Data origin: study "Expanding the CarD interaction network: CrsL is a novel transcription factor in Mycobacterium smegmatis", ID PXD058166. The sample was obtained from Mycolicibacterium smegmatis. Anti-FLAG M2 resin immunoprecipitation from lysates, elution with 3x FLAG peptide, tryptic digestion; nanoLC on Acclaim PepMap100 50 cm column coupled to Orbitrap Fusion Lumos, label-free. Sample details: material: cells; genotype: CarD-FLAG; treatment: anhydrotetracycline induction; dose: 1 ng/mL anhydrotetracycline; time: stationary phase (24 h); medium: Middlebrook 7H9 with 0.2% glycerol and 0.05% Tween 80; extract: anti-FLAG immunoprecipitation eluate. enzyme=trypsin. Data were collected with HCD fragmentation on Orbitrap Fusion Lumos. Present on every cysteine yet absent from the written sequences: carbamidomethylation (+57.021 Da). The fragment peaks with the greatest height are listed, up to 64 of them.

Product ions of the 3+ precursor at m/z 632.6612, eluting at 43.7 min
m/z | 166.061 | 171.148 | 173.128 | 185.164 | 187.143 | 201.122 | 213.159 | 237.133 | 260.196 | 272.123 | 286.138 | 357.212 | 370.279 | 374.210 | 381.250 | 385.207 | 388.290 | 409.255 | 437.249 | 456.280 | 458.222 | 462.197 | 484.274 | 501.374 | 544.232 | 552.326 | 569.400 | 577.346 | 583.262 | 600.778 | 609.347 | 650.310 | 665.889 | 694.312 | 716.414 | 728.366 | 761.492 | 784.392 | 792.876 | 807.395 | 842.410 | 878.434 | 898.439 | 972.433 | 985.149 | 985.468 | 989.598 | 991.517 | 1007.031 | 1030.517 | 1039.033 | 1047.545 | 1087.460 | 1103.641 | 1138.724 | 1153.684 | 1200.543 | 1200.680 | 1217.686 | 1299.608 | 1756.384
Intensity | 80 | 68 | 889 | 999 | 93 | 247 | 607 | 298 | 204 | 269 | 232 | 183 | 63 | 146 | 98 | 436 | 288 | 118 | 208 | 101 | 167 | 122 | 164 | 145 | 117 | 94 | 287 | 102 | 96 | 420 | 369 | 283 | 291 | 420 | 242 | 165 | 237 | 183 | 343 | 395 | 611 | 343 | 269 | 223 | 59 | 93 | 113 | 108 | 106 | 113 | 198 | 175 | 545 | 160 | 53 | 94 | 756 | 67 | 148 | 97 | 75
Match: IVVGDLVLDEDSHEVTR, probability 99%
Monoisotopic mass: 1894.9636 Da | Precursor error: -1.0 ppm | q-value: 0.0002
Fragment assignments: 185.16 (a2), 213.16 (b2), 272.12 (internal VGD), 286.14 (internal GDL), 385.21 (internal VGDL), 456.28 (a5), 484.27 (b5), 544.23 (y9++), 600.78 (y10++), 650.31 (y11++), 728.37 (y6), 792.88 (y14++), 842.41 (y15++), 972.43 (y8), 1087.46 (y9), 1200.54 (y10), 1299.61 (y11)
Likely interfering peptide: SIVHPSYNSNTLNNDIM[Oxidation]LIKLK/4 at m/z 633.34, with 201.12 (b2), 260.20 (y2), 388.29 (y3), 437.25 (b4), 501.37 (y4), 761.49 (y6), 784.39 (b7), 898.44 (b8), 985.47 (b9), 989.60 (y8), 1103.64 (y9), 1217.69 (y10)